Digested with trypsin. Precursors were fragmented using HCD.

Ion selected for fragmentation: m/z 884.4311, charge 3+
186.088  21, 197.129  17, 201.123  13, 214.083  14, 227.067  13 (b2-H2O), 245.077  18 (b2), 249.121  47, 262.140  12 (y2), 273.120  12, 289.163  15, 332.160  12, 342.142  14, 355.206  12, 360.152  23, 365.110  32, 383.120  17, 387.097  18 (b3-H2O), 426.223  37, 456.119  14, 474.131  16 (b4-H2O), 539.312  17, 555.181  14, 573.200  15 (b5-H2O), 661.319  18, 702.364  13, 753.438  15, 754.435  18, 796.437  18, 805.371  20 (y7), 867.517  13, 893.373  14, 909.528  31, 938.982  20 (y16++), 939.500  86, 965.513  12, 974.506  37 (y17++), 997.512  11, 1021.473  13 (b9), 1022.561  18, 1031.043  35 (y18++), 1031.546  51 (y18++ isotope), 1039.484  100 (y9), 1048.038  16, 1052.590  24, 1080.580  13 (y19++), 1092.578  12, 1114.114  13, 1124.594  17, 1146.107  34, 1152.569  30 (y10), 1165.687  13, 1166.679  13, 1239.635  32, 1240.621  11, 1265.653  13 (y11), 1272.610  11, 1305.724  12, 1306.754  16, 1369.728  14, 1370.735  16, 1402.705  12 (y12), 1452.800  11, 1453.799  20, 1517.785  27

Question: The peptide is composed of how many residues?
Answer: 23 residues long.

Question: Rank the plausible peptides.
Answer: EDC(+57.02)SVLAFVLDHLLPHTQNAEDK (prob. 0.99)

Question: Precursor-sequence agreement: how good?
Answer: The calculated m/z is 884.4305, so the error is +0.7 ppm.